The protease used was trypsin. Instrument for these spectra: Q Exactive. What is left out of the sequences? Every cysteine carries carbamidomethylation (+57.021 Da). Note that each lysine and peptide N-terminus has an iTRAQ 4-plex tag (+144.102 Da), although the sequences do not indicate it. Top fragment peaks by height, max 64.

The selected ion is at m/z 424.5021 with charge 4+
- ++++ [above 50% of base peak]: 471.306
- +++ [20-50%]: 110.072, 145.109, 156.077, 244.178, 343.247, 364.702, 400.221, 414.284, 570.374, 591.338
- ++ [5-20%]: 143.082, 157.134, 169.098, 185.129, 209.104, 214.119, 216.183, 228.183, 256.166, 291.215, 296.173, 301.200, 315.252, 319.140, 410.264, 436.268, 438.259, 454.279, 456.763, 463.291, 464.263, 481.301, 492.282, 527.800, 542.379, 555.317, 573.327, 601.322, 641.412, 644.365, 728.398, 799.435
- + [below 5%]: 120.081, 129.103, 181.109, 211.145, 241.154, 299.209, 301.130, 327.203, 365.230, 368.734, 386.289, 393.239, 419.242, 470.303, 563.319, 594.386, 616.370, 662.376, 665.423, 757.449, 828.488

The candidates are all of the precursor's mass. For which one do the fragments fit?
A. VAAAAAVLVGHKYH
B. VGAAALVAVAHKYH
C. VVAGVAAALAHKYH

Answer: C
Matched b and y ions: 7 for A, 11 for B and 18 for C.

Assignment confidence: 99%
Peak labels:
mz,ion
110.072,Imm-H
143.082,internal AA
145.109,intact tag
156.077,y1
157.134,internal AL-28
181.109,internal AH-28
185.129,internal AL
209.104,internal AH
214.119,internal AAA
216.183,a1
244.178,b1
256.166,internal AAL
296.173,y3^2+
301.130,y2-18
315.252,a2
319.140,y2
327.203,internal VAGV
343.247,b2
364.702,y4^2+
386.289,a3
400.221,y5^2+
410.264,internal HK
414.284,b3
436.268,internal KY
456.763,y6^2+
471.306,b4
481.301,internal AHK
492.282,y7^2+
527.800,y8^2+
542.379,a5
563.319,y9^2+
570.374,b5
573.327,y3-18
591.338,y3
594.386,internal LAHK
641.412,b6
644.365,internal AHKY
728.398,y4
799.435,y5